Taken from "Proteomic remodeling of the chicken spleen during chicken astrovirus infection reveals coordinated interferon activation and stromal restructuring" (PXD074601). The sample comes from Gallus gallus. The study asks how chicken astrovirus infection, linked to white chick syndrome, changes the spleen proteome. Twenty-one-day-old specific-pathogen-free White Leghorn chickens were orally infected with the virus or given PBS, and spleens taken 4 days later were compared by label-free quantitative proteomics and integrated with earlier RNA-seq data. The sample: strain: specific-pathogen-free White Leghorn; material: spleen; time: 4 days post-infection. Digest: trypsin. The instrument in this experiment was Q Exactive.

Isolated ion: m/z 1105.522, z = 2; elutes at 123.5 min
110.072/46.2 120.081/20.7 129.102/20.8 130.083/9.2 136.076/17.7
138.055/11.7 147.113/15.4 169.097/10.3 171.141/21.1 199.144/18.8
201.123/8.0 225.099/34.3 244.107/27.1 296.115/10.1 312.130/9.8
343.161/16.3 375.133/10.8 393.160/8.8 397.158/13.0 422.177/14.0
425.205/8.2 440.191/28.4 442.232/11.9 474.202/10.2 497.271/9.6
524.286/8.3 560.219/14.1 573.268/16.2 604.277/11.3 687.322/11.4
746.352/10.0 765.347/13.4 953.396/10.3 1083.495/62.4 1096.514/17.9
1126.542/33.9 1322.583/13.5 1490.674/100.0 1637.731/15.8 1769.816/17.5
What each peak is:
* 147.113 = y1
* 425.205 = y3
* 1322.583 = y10
* 1490.674 = y12
* 1637.731 = y13
* 199.144 = b2
* 442.232 = b4
* 573.268 = b5
* 129.102 = y1-H2O
* 1096.514 = parent-H2O^2
* 343.161 = internal-VEN
* 375.133 = internal-ENM
* 393.160 = internal-NMF
* 474.202 = internal-VENM
* 120.081 = immonium F
* 136.076 = immonium Y
Likeliest peptide: VVENMFPAYQNYTDLYDK - 0.85
Formula: C101H144N22O32S | Monoisotopic mass: 2209.0038 Da | Share of listed intensity explained: 42% | Observed mass: 2209.029 Da | Residues the ladder does not order: E3-N4, P7-A8, Y9-L15, Y16-D17